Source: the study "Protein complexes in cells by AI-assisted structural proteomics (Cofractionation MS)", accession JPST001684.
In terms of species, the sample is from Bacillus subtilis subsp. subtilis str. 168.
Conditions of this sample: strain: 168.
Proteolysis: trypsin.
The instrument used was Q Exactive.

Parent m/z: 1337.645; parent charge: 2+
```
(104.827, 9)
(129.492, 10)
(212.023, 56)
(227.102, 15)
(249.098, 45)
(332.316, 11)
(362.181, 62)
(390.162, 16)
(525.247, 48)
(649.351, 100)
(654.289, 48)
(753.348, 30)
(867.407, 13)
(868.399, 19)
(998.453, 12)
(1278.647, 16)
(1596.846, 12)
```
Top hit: (pyro)-QHLYEVNMGATAVGTGLNADPEYIK, 90%
Molecular formula: C118H180N30O39S
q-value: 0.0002
Protein match: Aspartate ammonia-lyase (ansB, P26899)
Species: Bacillus subtilis
Neutral mass: 2673.275 Da
Order not shown by the fragments: Q1-H2, G9-D20, P21-K25
Identified fragments:
m/z 649.351: y5
m/z 249.098: b2
m/z 362.181: b3
m/z 525.247: b4
m/z 654.289: b5
m/z 753.348: b6
m/z 867.407: b7
m/z 998.453: b8
m/z 227.102: int(PE)